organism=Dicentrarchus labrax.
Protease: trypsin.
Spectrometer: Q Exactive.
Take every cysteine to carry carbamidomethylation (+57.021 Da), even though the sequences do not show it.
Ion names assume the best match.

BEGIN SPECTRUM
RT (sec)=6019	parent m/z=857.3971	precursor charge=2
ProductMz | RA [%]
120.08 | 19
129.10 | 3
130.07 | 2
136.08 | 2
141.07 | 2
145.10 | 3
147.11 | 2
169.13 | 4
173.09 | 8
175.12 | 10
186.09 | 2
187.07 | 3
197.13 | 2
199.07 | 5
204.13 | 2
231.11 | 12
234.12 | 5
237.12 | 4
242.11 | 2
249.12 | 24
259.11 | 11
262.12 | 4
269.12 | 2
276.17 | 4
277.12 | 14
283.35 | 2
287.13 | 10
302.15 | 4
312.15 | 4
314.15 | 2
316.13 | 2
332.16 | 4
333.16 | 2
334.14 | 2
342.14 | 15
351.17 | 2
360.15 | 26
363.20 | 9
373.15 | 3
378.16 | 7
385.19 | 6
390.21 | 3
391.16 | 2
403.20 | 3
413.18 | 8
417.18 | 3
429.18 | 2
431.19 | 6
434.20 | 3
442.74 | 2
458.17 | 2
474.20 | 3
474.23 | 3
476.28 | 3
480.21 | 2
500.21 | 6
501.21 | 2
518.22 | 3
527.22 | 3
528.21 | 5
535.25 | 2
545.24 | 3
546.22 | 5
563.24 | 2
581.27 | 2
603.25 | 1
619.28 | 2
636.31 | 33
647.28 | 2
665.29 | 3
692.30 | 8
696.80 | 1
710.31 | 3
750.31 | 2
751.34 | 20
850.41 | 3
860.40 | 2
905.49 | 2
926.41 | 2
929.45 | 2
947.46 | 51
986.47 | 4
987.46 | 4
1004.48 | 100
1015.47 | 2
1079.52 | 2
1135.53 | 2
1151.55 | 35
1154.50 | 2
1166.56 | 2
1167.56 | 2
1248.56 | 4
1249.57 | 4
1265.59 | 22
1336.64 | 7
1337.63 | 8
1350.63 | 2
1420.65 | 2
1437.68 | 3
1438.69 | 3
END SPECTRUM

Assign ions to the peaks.
y1+ +R at 175.12; y2+ +T at 276.17; y3+ +S at 363.20; y4+ +L at 476.28; y5+ +C at 636.31; y6+ +D at 751.34; y7+ +V at 850.41; y8+ +P at 947.46; y8++ at 474.23; y9+ +G at 1004.48; y10+ +F at 1151.55; y11+ +N at 1265.59; y12+ +A at 1336.64; y13+ +T at 1437.68; b2+ +EF at 277.12; b3+ +T at 378.16; b5+ +AN at 563.24; b6+ +F at 710.31; y5-NH3+ at 619.28; y8-H2O+ at 929.45; y9-H2O+ at 986.47; y9-NH3+ at 987.46; y11-NH3+ at 1248.56; y13-NH3+ at 1420.65; b2-H2O+ at 259.11; b3-H2O+ at 360.15; b4-H2O+ at 431.19; b5-H2O+ at 545.24; b5-NH3+ at 546.22; b6-H2O+ at 692.30; b7-NH3+ at 750.31; a2+ at 249.12; a5+ at 535.25; int(TA-CO) at 145.10; int(PV-CO) at 169.13; int(TA) at 173.09; int(AN) at 186.09; int(PV) at 197.13; int(NF-CO) at 234.12; int(NF) at 262.12; int(TAN-H2O) at 269.12; int(TAN) at 287.13; int(FGP) at 302.15; int(PVD) at 312.15; int(ANF) at 333.16; int(FTAN) at 434.20; immonium F at 120.08; y11-NH3+ iso1 at 1249.57; y12+ iso1 at 1337.63; y13+ iso1 at 1438.69

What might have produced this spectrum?
1. EFTANFGPVDCLSTR (prob. 99%)

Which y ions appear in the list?
y1, y2, y3, y4, y5, y6, y7, y8, y9, y10, y11, y12 and y13.

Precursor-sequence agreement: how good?
The calculated m/z equals 857.3987; accordingly, the error equals -1.9 ppm.

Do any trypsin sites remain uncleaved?
No site was missed.